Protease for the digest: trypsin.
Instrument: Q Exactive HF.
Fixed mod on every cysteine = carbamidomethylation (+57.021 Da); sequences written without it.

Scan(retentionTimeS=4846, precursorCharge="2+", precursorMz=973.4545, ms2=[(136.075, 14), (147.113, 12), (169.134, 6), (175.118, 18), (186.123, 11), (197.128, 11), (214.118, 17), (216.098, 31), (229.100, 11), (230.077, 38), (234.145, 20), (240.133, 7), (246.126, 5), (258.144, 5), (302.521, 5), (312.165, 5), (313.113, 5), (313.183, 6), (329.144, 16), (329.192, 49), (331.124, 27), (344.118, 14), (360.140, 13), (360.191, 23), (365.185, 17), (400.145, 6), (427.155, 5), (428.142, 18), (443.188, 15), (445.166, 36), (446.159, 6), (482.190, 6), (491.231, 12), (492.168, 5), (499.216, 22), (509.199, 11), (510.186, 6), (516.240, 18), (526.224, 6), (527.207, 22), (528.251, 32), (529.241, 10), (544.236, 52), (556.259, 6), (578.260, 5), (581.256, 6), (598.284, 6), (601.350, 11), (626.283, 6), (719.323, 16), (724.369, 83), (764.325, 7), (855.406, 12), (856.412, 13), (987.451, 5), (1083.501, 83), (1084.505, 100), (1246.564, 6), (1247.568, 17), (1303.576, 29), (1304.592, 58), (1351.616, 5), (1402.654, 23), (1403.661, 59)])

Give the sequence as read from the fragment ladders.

Precursor neutral mass is 1944.894 Da (m/z 973.4545, charge state 2+).

y series, read from the C-terminus, starting from water plus a proton (19.018):
y1 147.113: +128.095 = K
y2 234.145: +87.032 = S
y3 365.185: +131.040 = M
y4 528.251: +163.066 = Y
y6 724.369: +196.118 = a mass that would fit P + V
y7 855.406: +131.037 = M
y9 1083.501: +228.095 = a mass that would fit D + L/I, or E + V, or M + P, or N + N
y10 1246.564: +163.063 = Y
y11 1303.576: +57.012 = G
y12 1402.654: +99.078 = V
Step from the final y ion to the whole peptide (MH+): 543.25 = a gap, not read here

With a proton (1.007) as the starting point, the b ladder from the N-terminus reads:
b2 216.098: +215.091 = a mass that would fit N + T, or Q + S
b3 331.124: +115.026 = D
b4 445.166: +114.042 = N
b5 544.236: +99.070 = V

Combined: (215.091 Da)DNVVGY(228.095 Da)M(196.118 Da)YMSK. These steps give only the mass of each gap.

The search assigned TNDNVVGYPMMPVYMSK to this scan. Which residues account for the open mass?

215.091 = TN (calculated 215.091)
228.095 = PM (calculated 228.093)
196.118 = PV (calculated 196.121)
Its calculated mass is 1944.878 Da, and the precursor gives 1944.894.

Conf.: fairly confident, 90%
Fragment annotation: 136.08 -> imm Y; 147.11 -> y1; 169.13 -> internal PV-CO; 186.12 -> internal NV-CO; 197.13 -> internal PV; 214.12 -> internal NV; 216.10 -> b2; 229.10 -> internal PM; 230.08 -> internal ND; 234.15 -> y2; 313.11 -> b3-H2O; 329.14 -> internal DNV; 331.12 -> b3; 344.12 -> internal NDN; 360.14 -> internal PMM; 360.19 -> internal PVY; 365.19 -> y3; 427.16 -> b4-H2O; 428.14 -> b4-NH3; 443.19 -> internal NDNV; 445.17 -> b4; 491.23 -> internal MPVY; 516.24 -> a5; 526.22 -> b5-H2O; 527.21 -> b5-NH3; 528.25 -> y4; 544.24 -> b5; 556.26 -> internal PMMPV; 578.26 -> internal PVYMS; 626.28 -> b6-NH3; 719.32 -> internal PMMPVY; 724.37 -> y6; 855.41 -> y7; 856.41 -> y7 13C; 1083.50 -> y9; 1084.51 -> y9 13C; 1246.56 -> y10; 1303.58 -> y11; 1402.65 -> y12